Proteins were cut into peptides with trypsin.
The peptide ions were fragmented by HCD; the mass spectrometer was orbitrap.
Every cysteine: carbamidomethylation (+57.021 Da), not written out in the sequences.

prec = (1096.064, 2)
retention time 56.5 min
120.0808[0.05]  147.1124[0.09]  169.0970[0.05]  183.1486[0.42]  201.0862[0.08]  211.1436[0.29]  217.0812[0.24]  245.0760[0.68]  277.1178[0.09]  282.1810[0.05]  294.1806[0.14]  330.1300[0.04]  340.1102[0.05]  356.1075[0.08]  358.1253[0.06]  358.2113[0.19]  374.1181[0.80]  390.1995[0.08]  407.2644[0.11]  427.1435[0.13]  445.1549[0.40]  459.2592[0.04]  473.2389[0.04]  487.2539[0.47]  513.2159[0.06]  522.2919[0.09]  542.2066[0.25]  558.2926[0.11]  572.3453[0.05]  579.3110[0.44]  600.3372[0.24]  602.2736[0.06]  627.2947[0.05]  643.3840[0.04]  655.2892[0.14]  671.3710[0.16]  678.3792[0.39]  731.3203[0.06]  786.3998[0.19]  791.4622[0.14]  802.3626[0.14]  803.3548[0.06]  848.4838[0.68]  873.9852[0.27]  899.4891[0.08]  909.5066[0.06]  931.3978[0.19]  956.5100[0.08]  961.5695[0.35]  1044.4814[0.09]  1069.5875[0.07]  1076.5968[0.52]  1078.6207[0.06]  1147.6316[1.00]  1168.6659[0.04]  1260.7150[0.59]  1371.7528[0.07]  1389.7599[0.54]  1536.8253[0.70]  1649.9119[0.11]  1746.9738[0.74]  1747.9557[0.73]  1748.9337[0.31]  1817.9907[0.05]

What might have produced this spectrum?
1. DEEAPIFEIADLGIVGDLFK 0.99

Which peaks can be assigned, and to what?
y11 (1147.63); b3 (374.12); y16 (1746.97); y14 (1536.83); b2 (245.08); y8 (848.48); y12 (1260.72); y13 (1389.76); y10 (1076.60); int PIFE (487.25); y5 (579.31); int PI-CO (183.15); b4 (445.15); y6 (678.38); y9 (961.57); int PI (211.14); y16^2 (873.99); b5 (542.21); a2 (217.08); int PIFEI (600.34); int PIF (358.21); b8 (931.40); int PIFEIA (671.37); y2 (294.18); b6 (655.29); b7 (802.36); y7 (791.46); b4-H2O (427.14); y3 (407.26); y15 (1649.91); y4 (522.29); y1 (147.11); b9 (1044.48); int FE (277.12); int EA (201.09); int IFE (390.20); b3-H2O (356.11); y13-H2O (1371.75); y17^2 (909.51); int API (282.18); y17 (1817.99); a6 (627.29); immonium F (120.08); int AP (169.10); int EEA (330.13)

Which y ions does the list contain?
y1, y2, y3, y4, y5, y6, y7, y8, y9, y10, y11, y12, y13, y14, y15, y16 and y17.

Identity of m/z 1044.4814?
The peak at m/z 1044.4814 comes from b9, that is, the first 9 residues (DEEAPIFEI), charge 1+.